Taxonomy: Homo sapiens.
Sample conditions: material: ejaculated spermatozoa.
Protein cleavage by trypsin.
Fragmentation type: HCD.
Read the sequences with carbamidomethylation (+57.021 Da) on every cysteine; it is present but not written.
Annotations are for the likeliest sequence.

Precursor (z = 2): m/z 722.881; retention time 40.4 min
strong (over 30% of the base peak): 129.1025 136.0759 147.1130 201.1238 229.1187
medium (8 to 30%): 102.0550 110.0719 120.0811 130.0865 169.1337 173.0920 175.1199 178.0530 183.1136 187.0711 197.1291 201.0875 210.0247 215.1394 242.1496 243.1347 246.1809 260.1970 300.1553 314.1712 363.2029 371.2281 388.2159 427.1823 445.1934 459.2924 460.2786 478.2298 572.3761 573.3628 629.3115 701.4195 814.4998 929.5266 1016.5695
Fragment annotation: y1 = 147.1130, y2 = 260.1970, y4 = 459.2924, y5 = 572.3761, y6 = 701.4195, y7 = 814.4998, y8 = 929.5266, y9 = 1016.5695, b2 = 229.1187, b3 = 300.1553, y1-H2O = 129.1025, y1-NH3 = 130.0865, y3-NH3 = 371.2281, a2 = 201.1238, int(AE-CO) = 173.0920, int(DA) = 187.0711, int(AE) = 201.0875, int(LQ[+0.9840]-CO) = 215.1394, int(QI) = 242.1496, int(LQ[+0.9840]) = 243.1347, int(Q[+0.9840]LA) = 314.1712, int(ESDL) = 445.1934, E immonium = 102.0550
Peptide candidates:
1. LDAESDLQ[+0.9840]LAQIK [0.70]
2. LDAESDLQLAQ[+0.9840]IK [0.30]
Localization is not certain.
Source protein: Proteasome activator complex subunit 4 (PSME4, Q14997)
Location: 44-56
Taxon: Homo sapiens